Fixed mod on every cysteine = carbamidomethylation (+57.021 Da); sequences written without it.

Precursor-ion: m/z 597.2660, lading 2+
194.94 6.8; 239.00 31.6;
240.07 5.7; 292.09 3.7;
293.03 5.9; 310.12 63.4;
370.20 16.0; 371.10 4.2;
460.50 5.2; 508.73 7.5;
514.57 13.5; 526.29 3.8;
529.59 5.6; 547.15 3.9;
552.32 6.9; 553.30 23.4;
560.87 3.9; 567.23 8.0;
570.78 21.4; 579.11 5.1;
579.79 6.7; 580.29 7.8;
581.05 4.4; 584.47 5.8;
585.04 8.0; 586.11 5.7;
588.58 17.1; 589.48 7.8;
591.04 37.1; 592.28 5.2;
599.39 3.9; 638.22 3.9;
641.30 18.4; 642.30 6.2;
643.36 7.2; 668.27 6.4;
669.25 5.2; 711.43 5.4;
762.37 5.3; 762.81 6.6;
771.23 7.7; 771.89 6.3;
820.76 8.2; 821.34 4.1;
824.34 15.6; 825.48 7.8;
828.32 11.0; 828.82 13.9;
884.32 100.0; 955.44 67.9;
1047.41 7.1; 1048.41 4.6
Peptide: THMGVDQDYK
Posterior probability: 0.99
Next best: none
Chemical formula: C50H76N14O18S
Error: -0.7 ppm
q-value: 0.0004
Stretches of unproven order: T1-H2, G4-V5, Q7-D8
Fragment matches: 239.00 b2+; 292.09 y2-H2O+; 310.12 y2+; 370.20 b3+; 371.10 b3+ isotope; 526.29 b5+; 553.30 y4+; 588.58 precursor-H2O++; 641.30 b6+; 642.30 b6+ isotope; 668.27 y5+; 824.34 y7+; 825.48 y7+ isotope; 884.32 b8+; 955.44 y8+; 1047.41 b9+; 1048.41 b9+ isotope

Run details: Taxonomy: Desulfococcus multivorans DSM 2059. Experimental condition: strain: 1be1 (DSM 2059); material: cells; extract: whole-cell lysate, tryptic digest (soluble proteins, shotgun). Digestion of the proteins employed trypsin. The instrument was Bruker Daltonics amaZon series. The fragment scans are low resolution (about ±0.5 m/z).